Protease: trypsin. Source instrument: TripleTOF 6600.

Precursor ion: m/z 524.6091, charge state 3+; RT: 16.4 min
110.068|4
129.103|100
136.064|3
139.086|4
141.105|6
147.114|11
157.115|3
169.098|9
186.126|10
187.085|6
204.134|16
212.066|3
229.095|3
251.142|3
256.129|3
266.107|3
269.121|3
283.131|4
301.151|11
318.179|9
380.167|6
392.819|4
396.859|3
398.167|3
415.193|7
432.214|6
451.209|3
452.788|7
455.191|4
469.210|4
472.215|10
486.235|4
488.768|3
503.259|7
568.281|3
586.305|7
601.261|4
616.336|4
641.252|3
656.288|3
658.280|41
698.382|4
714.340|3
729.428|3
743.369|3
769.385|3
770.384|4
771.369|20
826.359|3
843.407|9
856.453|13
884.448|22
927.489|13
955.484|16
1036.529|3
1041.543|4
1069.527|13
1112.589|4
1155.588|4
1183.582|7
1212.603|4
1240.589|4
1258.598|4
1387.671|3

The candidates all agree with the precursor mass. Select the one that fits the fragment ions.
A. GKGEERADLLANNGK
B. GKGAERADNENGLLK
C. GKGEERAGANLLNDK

Chosen: A (GKGEERADLLANNGK). Count of matched b and y ions: 9 for A, 2 for B and 2 for C.

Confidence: 0.99
Assigned peaks: [(147.114, "y1"), (204.134, "y2"), (318.179, "y3"), (432.214, "y4"), (503.259, "y5"), (616.336, "y6"), (729.428, "y7"), (186.126, "b2"), (843.407, "b8"), (129.103, "y1-H2O"), (301.151, "y3-NH3"), (415.193, "y4-NH3"), (486.235, "y5-NH3"), (169.098, "b2-NH3"), (826.359, "b8-NH3"), (472.215, "GEER internal")]